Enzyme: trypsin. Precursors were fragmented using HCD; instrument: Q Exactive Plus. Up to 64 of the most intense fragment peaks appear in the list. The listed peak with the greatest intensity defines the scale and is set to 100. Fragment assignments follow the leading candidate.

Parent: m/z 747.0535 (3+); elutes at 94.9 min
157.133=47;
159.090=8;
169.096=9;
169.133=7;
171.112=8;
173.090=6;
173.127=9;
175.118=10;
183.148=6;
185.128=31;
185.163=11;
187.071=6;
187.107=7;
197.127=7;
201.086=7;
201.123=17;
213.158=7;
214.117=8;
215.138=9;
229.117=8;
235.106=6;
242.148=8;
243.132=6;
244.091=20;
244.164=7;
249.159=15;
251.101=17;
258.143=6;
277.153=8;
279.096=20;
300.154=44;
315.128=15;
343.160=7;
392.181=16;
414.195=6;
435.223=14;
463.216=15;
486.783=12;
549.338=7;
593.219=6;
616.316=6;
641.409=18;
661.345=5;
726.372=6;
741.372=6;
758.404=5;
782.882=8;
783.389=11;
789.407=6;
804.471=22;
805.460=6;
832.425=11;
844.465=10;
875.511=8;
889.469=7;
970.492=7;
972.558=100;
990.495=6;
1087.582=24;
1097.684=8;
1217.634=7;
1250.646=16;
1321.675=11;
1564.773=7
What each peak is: y6 = 641.409, y7 = 804.471, y8 = 875.511, y9 = 972.558, y9++ = 486.783, y10 = 1087.582, y11 = 1250.646, y12 = 1321.675, y12++ = 661.345, y14 = 1564.773, y14++ = 782.882, y15++ = 832.425, y17++ = 970.492, b2 = 185.128, b3 = 300.154, b4 = 463.216, b7 = 789.407, a2 = 157.133, a4 = 435.223, prec-NH3+++ = 741.372, internal PA = 169.096, internal EA-CO = 173.090, internal IV-CO = 185.163, internal EA = 201.086, internal LD-CO = 201.123, internal IV = 213.158, internal VN = 214.117, internal LD = 229.117, internal AY = 235.106, internal NE = 244.091, internal YI-CO = 249.159, internal DY-CO = 251.101, internal YI = 277.153, internal DY = 279.096, internal NEA = 315.128, internal VNE = 343.160, internal LDY = 392.181, internal VNEA = 414.195, internal PAYGAR = 616.316, y14++ 13C = 783.389
Likeliest peptide: ALDYIVNEAYDPAYGARPLK (prob. 0.99)
PTMs: none | Elemental formula: C103H155N25O31 | Theoretical neutral mass: 2238.1321 Da | Explained intensity: 79%